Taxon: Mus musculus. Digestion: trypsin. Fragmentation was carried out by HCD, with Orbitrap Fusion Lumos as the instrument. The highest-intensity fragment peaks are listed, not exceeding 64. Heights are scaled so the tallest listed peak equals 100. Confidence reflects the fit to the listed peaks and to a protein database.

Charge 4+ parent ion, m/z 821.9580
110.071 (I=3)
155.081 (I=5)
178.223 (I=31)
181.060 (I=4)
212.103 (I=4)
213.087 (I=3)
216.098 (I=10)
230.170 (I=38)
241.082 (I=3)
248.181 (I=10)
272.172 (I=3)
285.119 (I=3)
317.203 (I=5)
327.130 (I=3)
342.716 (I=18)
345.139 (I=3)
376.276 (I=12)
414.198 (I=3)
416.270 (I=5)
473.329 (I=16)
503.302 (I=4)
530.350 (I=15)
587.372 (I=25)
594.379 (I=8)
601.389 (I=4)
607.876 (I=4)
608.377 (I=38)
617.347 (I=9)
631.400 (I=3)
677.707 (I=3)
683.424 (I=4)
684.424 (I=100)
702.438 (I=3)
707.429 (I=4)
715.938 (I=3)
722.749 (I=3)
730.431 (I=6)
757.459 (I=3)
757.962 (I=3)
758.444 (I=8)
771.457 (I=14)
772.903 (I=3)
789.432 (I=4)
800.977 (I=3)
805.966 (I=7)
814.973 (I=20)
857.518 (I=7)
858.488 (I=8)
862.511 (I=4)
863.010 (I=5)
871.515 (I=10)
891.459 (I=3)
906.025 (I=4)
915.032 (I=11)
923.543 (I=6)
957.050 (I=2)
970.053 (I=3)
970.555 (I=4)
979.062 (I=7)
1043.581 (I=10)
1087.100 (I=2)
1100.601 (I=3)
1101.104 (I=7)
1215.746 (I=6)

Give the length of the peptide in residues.
Residue count: 25.

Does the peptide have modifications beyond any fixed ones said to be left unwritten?
Affirmative: a TMT 6/10/11-plex tag on the N-terminus, a TMT 6/10/11-plex tag on K7 and a TMT 6/10/11-plex tag on K25.

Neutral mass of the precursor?
In daltons, 3283.803, from (m/z − 1.00728) × 4.

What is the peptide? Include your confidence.
[+229.1629]-SVSNLQK[+229.1629]PTQSISQENTNSVPGGPK[+229.1629] [very high, 99%]

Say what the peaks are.
mz,ion
376.276,y1+
473.329,y2+
530.350,y3+
587.372,y4+
684.424,y5+
342.716,y5++
317.203,b1+
416.270,b2+
503.302,b3+
617.347,b4+
730.431,b5+
858.488,b6+
1215.746,b7+
608.377,b7++
707.429,b9++
771.457,b10++
814.973,b11++
871.515,b12++
915.032,b13++
979.062,b14++
1043.581,b15++
1100.601,b16++
805.966,b11-H2O++
862.511,b12-H2O++
906.025,b13-H2O++
970.053,b14-H2O++
970.555,b14-NH3++
702.438,a5+
155.081,internal PG
212.103,internal PGG
216.098,internal QS
327.130,internal SQE-H2O
345.139,internal SQE
414.198,internal PTQS
230.170,whole tag
863.010,b12-H2O++ 13C
1101.104,b16++ 13C

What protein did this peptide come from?
Protein PRRC2B (Prrc2b, Q7TPM1), residues 118 to 142.

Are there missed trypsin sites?
The peptide contains none.